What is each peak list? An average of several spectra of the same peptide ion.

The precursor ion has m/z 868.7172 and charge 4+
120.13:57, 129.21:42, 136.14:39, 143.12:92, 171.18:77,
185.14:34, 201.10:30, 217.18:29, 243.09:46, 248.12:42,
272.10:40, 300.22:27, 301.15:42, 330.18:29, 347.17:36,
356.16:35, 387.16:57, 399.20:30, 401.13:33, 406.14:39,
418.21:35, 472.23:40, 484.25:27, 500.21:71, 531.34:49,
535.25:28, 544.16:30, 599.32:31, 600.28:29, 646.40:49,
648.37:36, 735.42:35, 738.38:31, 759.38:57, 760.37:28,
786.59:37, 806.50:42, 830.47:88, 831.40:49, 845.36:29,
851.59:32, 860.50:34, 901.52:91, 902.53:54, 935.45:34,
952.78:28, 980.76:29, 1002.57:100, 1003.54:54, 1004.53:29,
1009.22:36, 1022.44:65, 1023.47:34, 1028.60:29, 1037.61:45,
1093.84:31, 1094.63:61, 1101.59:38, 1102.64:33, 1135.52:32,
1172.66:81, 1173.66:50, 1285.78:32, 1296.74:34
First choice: AVTDIVDGEKPTSEEFLQNLIAVTAALDLAVTK
Match probability: 0.99
Modified residues: none
Molecular formula: C154H255N37O53
Bonds covered: 20 of 32
Order not shown by the fragments: A1-V2, D7-E15, F16-Q18, T32-K33
Identified fragments: 248.12 y2; 347.17 y3; 418.21 y4; 531.34 y5; 646.40 y6; 759.38 y7; 830.47 y8; 901.52 y9; 1002.57 y10; 1101.59 y11; 1172.66 y12; 1285.78 y13; 171.18 b2; 272.10 b3; 387.16 b4; 500.21 b5; 599.32 b6; 300.22 b6++; 786.59 b15++; 980.76 b18++; 1037.61 b19++; 330.18 y3-NH3; 143.12 a2; 952.78 y27-H2O+++ or y27-NH3+++; 1028.60 b10 or b19-H2O++; 120.13 Imm-F; 760.37 y7 isotope; 831.40 y8 isotope; 902.53 y9 isotope; 1003.54 y10 isotope; 1102.64 y11 isotope; 1173.66 y12 isotope

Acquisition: This sample is of Zea mays origin. Spectra were acquired by HCD fragmentation. Fragment m/z values are accurate only to about 0.5.